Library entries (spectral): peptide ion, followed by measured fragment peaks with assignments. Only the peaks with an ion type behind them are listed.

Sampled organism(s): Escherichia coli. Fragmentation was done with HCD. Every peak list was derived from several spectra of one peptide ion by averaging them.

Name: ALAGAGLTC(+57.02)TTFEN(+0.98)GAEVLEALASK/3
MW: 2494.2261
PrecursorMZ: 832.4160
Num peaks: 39
185.129 60 b2
185.165 15 int(VL-CO)
201.123 21 y4-NH3 2+
213.160 12 int(VL)
215.139 12 int(LT)
216.134 12 y2-H2O
229.118 10 int(EV)
234.145 35 y2
243.134 16 int(LE)
244.093 10 int(N(+0.98)GA)
249.123 12 int(TF)
256.166 15 b3
258.109 12 int(GAE)
277.118 15 int(FE)
305.182 50 y3
313.188 14 b4
356.229 11 a5
384.225 11 b5
418.267 27 y4
441.247 16 b6
489.303 42 y5
526.335 15 a7
554.332 24 b7
618.347 58 y6
637.368 12 b8-H2O
655.378 19 b8
731.431 100 y7
830.500 70 y8
898.451 11 b10-H2O
916.462 11 b10
959.542 63 y9
999.495 28 b11-H2O
1017.508 17 b11
1030.576 18 y10
1087.600 35 y11
1202.627 48 y12
1313.658 10 y13-H2O
1331.669 28 y13
1478.736 13 y14
Reliability: almost certain